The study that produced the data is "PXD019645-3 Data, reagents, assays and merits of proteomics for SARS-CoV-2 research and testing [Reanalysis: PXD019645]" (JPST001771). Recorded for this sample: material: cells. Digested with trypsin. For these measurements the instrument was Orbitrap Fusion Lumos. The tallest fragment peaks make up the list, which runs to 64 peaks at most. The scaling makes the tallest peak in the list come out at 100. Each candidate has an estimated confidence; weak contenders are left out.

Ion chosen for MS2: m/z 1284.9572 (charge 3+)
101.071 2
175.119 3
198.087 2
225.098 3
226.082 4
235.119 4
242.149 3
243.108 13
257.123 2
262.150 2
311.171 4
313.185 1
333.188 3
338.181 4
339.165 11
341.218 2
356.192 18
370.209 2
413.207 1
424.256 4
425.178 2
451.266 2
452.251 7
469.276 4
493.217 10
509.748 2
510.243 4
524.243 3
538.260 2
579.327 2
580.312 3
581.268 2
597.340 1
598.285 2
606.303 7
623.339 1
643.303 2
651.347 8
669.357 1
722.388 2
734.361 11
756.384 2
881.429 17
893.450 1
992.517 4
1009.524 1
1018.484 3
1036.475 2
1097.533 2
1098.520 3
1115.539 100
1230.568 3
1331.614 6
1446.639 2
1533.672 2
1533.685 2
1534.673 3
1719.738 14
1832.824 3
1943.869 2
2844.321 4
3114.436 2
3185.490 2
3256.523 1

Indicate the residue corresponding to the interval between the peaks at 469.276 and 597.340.
The interval measures 128.064 and matches glutamine (Q), residue mass 128.059.

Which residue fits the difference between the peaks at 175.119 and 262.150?
The distance between the peaks is 87.031, which fits the residue mass of serine (S), 87.032.

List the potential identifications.
QNLLQAAGNVGQASGELLQQIGESDTDPHFQIC[Carbamidomethyl]ASR, very high, 99%

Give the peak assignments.
1115.539  y9
356.192  b3
881.429  y7
1719.738  y15
243.108  b2
339.165  b3-17
734.361  y6
493.217  y4
651.347  b6-17
452.251  b4-17
606.303  y5
1331.614  y11
338.181  b3-18
469.276  b4
992.517  b10-17
2844.321  y26
235.119  internal-PH
510.243  internal-PHFQ
226.082  b2-17
580.312  b5-17
1230.568  y10
225.098  b2-18
1832.824  y16
242.149  internal-LQ
1018.484  y8
1098.520  y9-17
175.119  y1
333.188  y3
1534.673  y13+i
3114.436  y29
262.150  y2
722.388  b7-17
1097.533  y9-18
451.266  b4-18
370.209  internal-LQQ
101.071  a1
509.748  y8^2
579.327  b5-18
257.123  internal-QQ
1533.672  y13
3185.490  y30
1446.639  y12
341.218  internal-NLL
597.340  b5
893.450  b9-17
313.185  internal-LQA
3256.523  y31

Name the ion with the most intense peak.
The peak at m/z 1115.539 is the ion y9, which here means the last 9 residues (PHFQICASR), charge 1+.

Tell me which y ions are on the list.
y1, y2, y3, y4, y5, y6, y7, y8, y9, y10, y11, y12, y13, y15, y16, y26, y29, y30 and y31.